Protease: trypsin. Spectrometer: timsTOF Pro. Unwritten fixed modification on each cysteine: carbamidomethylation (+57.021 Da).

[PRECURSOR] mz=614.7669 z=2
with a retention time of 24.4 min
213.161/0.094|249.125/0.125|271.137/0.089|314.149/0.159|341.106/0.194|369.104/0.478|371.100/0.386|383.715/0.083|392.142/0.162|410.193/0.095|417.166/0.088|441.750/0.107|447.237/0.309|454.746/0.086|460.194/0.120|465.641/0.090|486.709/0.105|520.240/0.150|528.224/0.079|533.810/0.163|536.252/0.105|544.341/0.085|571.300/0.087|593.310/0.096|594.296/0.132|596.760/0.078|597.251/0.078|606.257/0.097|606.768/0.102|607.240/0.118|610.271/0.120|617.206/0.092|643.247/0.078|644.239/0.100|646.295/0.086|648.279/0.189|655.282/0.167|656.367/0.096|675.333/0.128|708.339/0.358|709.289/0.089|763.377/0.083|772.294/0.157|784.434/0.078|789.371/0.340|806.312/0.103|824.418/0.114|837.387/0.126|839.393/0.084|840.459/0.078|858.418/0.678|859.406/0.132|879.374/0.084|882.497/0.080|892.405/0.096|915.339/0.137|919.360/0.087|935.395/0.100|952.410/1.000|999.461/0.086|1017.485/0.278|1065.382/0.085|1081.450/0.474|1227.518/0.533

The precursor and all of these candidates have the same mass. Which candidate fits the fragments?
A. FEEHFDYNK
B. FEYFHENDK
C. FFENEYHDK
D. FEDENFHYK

The answer is D. Per candidate, the matched b and y ions number 2 for A, 2 for B, 1 for C and 8 for D.

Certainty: 99%
Identified fragments: y7 at 952.410, y8 at 1081.450, y5 at 708.339, y3 at 447.237, b3 at 392.142, y4 at 594.296, y6 at 837.387, a2 at 249.125, y7-NH3 at 935.395, precursor-NH3++ at 606.257, y6-H2O++ at 410.193, b5-H2O at 617.206, b7 at 919.360, b8-NH3 at 1065.382